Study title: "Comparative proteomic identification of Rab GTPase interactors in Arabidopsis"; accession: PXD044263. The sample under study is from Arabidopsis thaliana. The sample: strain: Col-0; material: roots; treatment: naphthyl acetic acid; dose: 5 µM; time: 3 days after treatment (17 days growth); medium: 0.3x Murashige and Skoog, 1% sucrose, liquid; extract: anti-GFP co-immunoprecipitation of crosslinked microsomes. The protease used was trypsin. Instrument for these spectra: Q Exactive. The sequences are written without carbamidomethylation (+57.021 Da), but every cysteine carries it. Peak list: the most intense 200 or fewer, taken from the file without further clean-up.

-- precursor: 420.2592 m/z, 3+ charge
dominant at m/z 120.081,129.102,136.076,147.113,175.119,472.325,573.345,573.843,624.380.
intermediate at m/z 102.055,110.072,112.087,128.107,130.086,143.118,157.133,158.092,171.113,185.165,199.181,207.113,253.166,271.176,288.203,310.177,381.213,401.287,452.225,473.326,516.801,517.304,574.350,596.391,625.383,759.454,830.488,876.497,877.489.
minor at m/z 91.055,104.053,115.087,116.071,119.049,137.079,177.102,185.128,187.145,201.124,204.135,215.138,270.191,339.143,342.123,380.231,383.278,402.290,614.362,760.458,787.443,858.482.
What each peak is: 175.119 (y_1 +R), 288.203 (y_2 +I), 401.287 (y_3 +I), 472.325 (y_4 +A), 876.497 (y_8), 516.801 (y_9++ +R), 573.345 (y_10++ +L), 383.278 (b_3 +ILR), 624.380 (b_6 +PSG), 787.443 (b_7 +Y), 858.482 (b_8 +A), 158.092 (y_1-NH3), 270.191 (y_2-H2O), 271.176 (y_2-NH3), 381.213 (y_7-H2O++), 199.181 (a_2), 596.391 (a_6), 759.454 (a_7), 830.488 (a_8), 157.133 (int AI-CO), 185.128 (int AI), 112.087 (imm. R-NH3), 136.076 (imm. Y), 137.079 (imm. Y isotope), 402.290 (y_3 isotope), 473.326 (y_4 isotope), 517.304 (y_9++ isotope), 573.843 (y_10++ isotope), 625.383 (b_6 isotope), 760.458 (a_7 isotope)
Best candidate: ILRPSGYAIIR
Conf.: 99%
Elemental formula: C58H99N17O14
Calculated monoisotopic mass: 1257.7557 Da
Measured neutral mass: 1257.756 Da